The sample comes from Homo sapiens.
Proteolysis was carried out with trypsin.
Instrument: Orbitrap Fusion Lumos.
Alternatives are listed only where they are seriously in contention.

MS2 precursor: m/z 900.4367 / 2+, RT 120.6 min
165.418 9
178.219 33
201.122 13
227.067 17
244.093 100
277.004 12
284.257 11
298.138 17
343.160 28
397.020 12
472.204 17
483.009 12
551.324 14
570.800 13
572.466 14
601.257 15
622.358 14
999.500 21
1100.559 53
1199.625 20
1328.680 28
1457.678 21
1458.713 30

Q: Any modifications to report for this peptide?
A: No, there is none to report.

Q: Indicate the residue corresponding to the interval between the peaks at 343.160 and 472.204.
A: The spacing comes out at 129.044. That corresponds to glutamate (E), residue mass 129.043.

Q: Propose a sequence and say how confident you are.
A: DQVEEVTYDVAQYIK
Chance of being right: 99%
Competing matches: none in contention

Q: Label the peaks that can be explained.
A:
244.093: b2
1100.559: y9
1328.680: y11
343.160: b3
999.500: y8
1199.625: y10
472.204: b4
227.067: b2-NH3
601.257: b5
622.358: y5
551.324: y4
201.122: VT internal

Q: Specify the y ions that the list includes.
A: y4, y5, y8, y9, y10 and y11.

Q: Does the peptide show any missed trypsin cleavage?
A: No site was missed.